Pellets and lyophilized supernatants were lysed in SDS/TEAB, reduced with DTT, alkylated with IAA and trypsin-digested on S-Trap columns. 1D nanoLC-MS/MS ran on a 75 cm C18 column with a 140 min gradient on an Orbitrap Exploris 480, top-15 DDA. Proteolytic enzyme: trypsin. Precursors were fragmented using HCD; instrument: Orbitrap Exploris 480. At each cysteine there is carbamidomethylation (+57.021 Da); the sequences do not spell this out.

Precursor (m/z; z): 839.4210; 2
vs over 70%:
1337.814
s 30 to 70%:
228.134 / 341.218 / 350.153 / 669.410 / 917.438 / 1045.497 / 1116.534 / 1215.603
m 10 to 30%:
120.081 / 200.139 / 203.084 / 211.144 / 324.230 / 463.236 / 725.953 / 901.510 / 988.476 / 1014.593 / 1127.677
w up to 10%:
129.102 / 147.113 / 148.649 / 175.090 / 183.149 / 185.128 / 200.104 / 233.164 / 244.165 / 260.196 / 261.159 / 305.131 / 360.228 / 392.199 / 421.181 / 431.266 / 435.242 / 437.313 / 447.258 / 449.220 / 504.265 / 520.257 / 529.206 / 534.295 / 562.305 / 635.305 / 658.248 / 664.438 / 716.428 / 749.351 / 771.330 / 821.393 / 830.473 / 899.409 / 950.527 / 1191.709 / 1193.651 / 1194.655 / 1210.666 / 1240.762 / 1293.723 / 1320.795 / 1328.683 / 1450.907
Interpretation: AMFIVAGAPANMDELK
Confidence in the match: 99%
PTMs: none
Molecular formula: C74H120N18O22S2
Calculated monoisotopic mass: 1676.8266 Da
Mass error: +0.5 ppm
Intensity explained: 48%
Bonds covered: 12 of 15
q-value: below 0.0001
Protein match: Methylmalonyl-CoA mutase small subunit (mutA, A0A414LG78)
Location: 577-592
Organism: Bacteroides intestinalis
Neutral mass: 1676.827 Da
Assigned peaks: 147.113 -> y1 +K, 260.196 -> y2 +L, 504.265 -> y4 +DE, 635.305 -> y5 +M, 749.351 -> y6 +N, 917.438 -> y8 +PA, 988.476 -> y9 +A, 1045.497 -> y10 +G, 1116.534 -> y11 +A, 1215.603 -> y12 +V, 1328.683 -> y13 +I, 203.084 -> b2 +AM, 350.153 -> b3 +F, 463.236 -> b4 +I, 562.305 -> b5 +V, 129.102 -> y1-H2O, 175.090 -> a2, 435.242 -> a4, 200.104 -> internal AGA, 233.164 -> internal FI-CO, 261.159 -> internal FI, 360.228 -> internal FIV, 392.199 -> internal MFI, 431.266 -> internal FIVA, 529.206 -> internal PANMD, 658.248 -> internal PANMDE, 120.081 -> imm. F
Probable co-eluting peptide: NLLPLIIANGGVDKIK, charge 2, m/z 839.51; its peaks: 228.134 -> b2, 341.218 -> b3, 664.438 -> b6, 716.428 -> y7, 830.473 -> y8, 901.510 -> y9, 1014.593 -> y10, 1127.677 -> y11, 1240.762 -> y12, 1337.814 -> y13